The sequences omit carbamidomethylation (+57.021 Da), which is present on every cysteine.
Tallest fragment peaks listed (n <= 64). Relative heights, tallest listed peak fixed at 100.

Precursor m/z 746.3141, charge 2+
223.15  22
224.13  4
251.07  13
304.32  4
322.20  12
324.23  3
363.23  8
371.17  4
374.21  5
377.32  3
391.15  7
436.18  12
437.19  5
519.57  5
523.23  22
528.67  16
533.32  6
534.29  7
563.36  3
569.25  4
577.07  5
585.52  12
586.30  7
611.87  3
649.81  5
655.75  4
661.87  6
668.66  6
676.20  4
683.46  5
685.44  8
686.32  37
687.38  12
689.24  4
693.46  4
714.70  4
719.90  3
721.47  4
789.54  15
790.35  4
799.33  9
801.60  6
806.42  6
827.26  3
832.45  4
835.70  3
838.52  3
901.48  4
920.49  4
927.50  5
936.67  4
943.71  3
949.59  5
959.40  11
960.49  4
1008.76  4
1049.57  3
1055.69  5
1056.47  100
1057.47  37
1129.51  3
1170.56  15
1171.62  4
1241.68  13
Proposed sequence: no confident match

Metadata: The sample originates from Sus scrofa domesticus. The sample: strain: Pietrain; material: ejaculated spermatozoa; health: mature fertile; fraction: gel band 18; extract: SDS extraction, SDS-PAGE in-gel tryptic digest. The protease here was trypsin. For these measurements the instrument was LTQ Orbitrap Velos and fragmentation was done by CID. Fragment m/z values are accurate only to about 0.5.